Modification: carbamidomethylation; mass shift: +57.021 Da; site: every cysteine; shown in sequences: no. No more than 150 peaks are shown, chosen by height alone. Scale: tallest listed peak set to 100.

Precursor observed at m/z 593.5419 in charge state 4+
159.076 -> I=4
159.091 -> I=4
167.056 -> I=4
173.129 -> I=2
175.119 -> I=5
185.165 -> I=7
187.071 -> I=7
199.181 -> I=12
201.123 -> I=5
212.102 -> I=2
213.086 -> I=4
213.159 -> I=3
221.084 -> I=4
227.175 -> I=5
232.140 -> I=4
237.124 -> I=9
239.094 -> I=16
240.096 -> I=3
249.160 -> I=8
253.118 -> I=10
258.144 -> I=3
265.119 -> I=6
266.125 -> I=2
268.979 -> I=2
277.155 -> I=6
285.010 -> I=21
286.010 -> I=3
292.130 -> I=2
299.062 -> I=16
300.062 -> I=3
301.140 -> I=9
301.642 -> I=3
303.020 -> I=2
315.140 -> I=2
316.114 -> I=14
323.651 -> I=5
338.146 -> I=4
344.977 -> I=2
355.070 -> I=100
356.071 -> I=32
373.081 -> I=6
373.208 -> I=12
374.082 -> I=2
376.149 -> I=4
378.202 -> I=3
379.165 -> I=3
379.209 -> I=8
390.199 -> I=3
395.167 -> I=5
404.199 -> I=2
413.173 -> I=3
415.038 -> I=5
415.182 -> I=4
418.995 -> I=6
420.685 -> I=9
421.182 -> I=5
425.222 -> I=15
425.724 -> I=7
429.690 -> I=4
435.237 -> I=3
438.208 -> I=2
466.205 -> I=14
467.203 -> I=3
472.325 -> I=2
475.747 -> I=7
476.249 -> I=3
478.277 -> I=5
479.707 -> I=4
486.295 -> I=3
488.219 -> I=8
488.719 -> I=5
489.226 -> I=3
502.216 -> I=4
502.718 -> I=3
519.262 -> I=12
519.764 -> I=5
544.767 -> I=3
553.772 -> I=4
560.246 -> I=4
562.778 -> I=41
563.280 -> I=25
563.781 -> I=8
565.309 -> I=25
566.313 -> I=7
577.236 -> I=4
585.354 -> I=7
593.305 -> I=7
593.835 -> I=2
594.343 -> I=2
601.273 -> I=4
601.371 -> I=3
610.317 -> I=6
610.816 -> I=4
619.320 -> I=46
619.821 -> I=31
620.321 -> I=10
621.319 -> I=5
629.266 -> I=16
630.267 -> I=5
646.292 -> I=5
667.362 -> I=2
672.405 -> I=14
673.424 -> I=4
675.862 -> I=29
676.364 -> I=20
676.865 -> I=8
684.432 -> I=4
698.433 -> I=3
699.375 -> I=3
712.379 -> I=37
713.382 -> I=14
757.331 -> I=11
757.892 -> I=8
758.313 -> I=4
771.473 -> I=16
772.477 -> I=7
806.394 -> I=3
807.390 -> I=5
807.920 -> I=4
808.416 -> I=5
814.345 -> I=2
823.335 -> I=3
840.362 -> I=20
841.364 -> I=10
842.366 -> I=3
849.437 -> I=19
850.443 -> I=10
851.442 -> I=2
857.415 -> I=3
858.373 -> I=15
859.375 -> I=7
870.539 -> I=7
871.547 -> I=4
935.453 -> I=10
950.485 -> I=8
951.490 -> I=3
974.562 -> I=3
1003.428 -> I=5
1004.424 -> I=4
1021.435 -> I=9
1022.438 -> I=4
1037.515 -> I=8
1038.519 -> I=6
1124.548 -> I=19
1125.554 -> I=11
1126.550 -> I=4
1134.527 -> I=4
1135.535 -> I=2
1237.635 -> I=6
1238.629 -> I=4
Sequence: AEHGAYQTYLLSSTHFSVFGR (very high)
Molecular formula: C108H155N29O32; Monoisotopic mass: 2370.1393 Da; Share of listed intensity explained: 59%; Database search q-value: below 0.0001; Protein match: Uncharacterized protein aq_545 (aq_545, O66822); Precursor neutral mass: 2370.138 Da; Order not shown by the fragments: A1-H3
Fragment assignments:
ion	m/z
internal LS-CO	173.129
y1+	175.119
internal LL-CO	199.181
internal LS	201.123
internal LL	227.175
y2+	232.140
internal TY-CO	237.124
internal YL-CO	249.160
internal TY	265.119
internal HGA	266.125
internal YL	277.155
internal YQ	292.130
b6++	315.140
b3+	338.146
internal TYL	378.202
b7++	379.165
y3+	379.209
b4+	395.167
b8-H2O++	420.685
b8-NH3++	421.182
y7++	425.222
y7++ iso1	425.724
b8++	429.690
a5+	438.208
b5+	466.205
y8++	475.747
y8++ iso1	476.249
y4+	478.277
b9-H2O++	502.216
b9-H2O++ iso1	502.718
y9++	519.262
y9++ iso1	519.764
y10-H2O++	553.772
y10++	562.778
y10++ iso1	563.280
y10++ iso2	563.781
y5+	565.309
y5+ iso1	566.313
a6+	601.273
y11-H2O++	610.317
y11-H2O++ iso1	610.816
y11++	619.320
y11++ iso1	619.821
y11++ iso2	620.321
b6+	629.266
b6+ iso1	630.267
y12++	675.862
y12++ iso1	676.364
y12++ iso2	676.865
y6+	712.379
y6+ iso1	713.382
b7+	757.331
y14++	807.920
y14++ iso1	808.416
b8-H2O+	840.362
b8-H2O+ iso1	841.364
b8-H2O+ iso2	842.366
y7+	849.437
y7+ iso1	850.443
y7+ iso2	851.442
b8+	858.373
b8+ iso1	859.375
y8+	950.485
y8+ iso1	951.490
b9-H2O+	1003.428
b9-H2O+ iso1	1004.424
b9+	1021.435
b9+ iso1	1022.438
y9+	1037.515
y9+ iso1	1038.519
y10+	1124.548
y10+ iso1	1125.554
y10+ iso2	1126.550
b10+	1134.527
b10+ iso1	1135.535
y11+	1237.635
y11+ iso1	1238.629

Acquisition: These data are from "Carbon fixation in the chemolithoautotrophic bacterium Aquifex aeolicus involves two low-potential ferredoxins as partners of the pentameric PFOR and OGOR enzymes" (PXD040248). Sampled organism(s): Aquifex aeolicus. Sample details: strain: VF5; material: cells; medium: SME mineral medium with thiosulfate under H2/CO2; time: late exponential phase; extract: total protein extract (5% SDS), S-Trap digestion. The sample was digested using trypsin. Fragment spectra were generated by HCD and measured on Q Exactive.